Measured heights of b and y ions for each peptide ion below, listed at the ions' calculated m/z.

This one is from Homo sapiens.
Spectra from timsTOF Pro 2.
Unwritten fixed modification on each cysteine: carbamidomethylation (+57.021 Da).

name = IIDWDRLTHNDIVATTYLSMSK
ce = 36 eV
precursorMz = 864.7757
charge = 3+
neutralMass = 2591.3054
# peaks
746.8808:100 (b12²⁺)
452.2173:86 (y4)
790.3929:62 (y14²⁺)
1183.5759:55 (y20²⁺)
930.4601:45 (y8)
728.3647:43 (y6)
1150.6003:43 (b9)
632.8253:41 (b10²⁺)
1100.5657:41 (y10)
365.1853:40 (y3)
829.4124:36 (y7)
575.8038:35 (b9²⁺)
1001.4972:32 (y9)
1240.1179:31 (y21²⁺)
932.9813:24 (b16²⁺)
342.2024:22 (b3)
912.4938:22 (b7)
690.3387:20 (b11²⁺)
1013.5414:12 (b8)
796.4150:9 (b13²⁺)
//

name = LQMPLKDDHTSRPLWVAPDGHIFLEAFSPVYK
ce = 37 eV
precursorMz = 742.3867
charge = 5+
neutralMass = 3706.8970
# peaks
527.2844:100 (y9²⁺)
1221.6521:93 (y21²⁺)
1053.5615:92 (y9)
811.4349:76 (y7)
740.3978:72 (y6)
506.2973:66 (y4)
940.4775:53 (y8)
593.3293:43 (y5)
310.1761:38 (y2)
909.9696:36 (b15²⁺)
1313.7140:36 (y11)
711.4222:33 (b6)
1129.5730:30 (b20²⁺)
471.2417:29 (b8²⁺)
959.5038:21 (b16²⁺)
1095.0751:21 (y19²⁺)
941.4761:18 (b8)
1200.6299:16 (y10)
242.1499:13 (b2)
//

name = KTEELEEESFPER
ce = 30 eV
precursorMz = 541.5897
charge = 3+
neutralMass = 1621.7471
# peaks
488.2351:100 (b4)
601.3192:80 (b5)
635.3148:78 (y5)
401.2143:44 (y3)
859.4044:41 (b7)
1022.4425:35 (y8)
660.3037:26 (b11²⁺)
988.4470:26 (b8)
764.3574:25 (y6)
548.2827:22 (y4)
893.4000:14 (y7)
730.3618:11 (b6)
1075.4790:11 (b9)
//

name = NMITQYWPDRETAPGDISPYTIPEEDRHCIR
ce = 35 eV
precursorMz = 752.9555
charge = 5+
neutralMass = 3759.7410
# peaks
843.4069:100 (y13²⁺)
246.0907:96 (b2)
803.8696:78 (b13²⁺)
1149.5034:76 (b9)
1078.0155:64 (y18²⁺)
713.3488:62 (y11²⁺)
794.8805:60 (y12²⁺)
886.9229:59 (y14²⁺)
880.9067:55 (b15²⁺)
371.2005:50 (y5²⁺)
606.2830:50 (y9²⁺)
493.2353:49 (y7²⁺)
751.3444:48 (b6)
359.1747:34 (b3)
1029.4891:24 (y17²⁺)
448.2337:23 (y3)
588.2810:22 (b5)
943.4649:22 (y15²⁺)
741.3937:21 (y5)
428.7140:10 (y6²⁺)
1034.4764:10 (b8)
//

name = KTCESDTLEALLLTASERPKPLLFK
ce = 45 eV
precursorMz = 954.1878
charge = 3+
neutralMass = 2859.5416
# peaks
863.5349:100 (y15²⁺)
721.2821:82 (b6)
624.7925:77 (b11²⁺)
532.7319:69 (b9²⁺)
568.2504:61 (b10²⁺)
681.3345:61 (b12²⁺)
499.8291:45 (y8²⁺)
1214.7256:43 (y10)
519.2231:35 (b4)
693.9088:32 (y12²⁺)
737.8765:28 (b13²⁺)
1366.7306:28 (y24²⁺)
1386.8103:26 (y12)
1020.1168:23 (y18²⁺)
1316.2068:23 (y23²⁺)
1135.4935:15 (b10)
407.2653:14 (y3)
822.3298:11 (b7)
935.4139:11 (b8)
//

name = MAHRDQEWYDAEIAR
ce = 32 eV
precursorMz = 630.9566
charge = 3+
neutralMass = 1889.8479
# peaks
674.3468:100 (y6)
559.3198:75 (y5)
609.2615:60 (b9²⁺)
527.7298:59 (b8²⁺)
488.2827:52 (y4)
837.4101:51 (y7)
666.7750:50 (b10²⁺)
359.2401:38 (y3)
766.8148:34 (b12²⁺)
246.1561:30 (y2)
340.1438:29 (b3)
576.7697:29 (y9²⁺)
434.6902:28 (b7²⁺)
702.2935:28 (b11²⁺)
823.3568:28 (b13²⁺)
370.1689:18 (b6²⁺)
844.8924:18 (y13²⁺)
611.2719:14 (b5)
1217.5156:14 (b9)
1152.5320:13 (y9)
868.3730:12 (b7)
1023.4894:9 (y8)
880.4109:8 (y14²⁺)
739.3304:7 (b6)
776.3630:6 (y12²⁺)
1054.4523:6 (b8)
1395.6176:6 (y11)
//

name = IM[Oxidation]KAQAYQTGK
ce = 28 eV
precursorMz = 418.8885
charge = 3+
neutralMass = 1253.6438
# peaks
596.3038:100 (y5)
866.4366:66 (y8)
305.1819:53 (y3)
667.3409:49 (y6)
433.2405:37 (y4)
795.3995:34 (y7)
//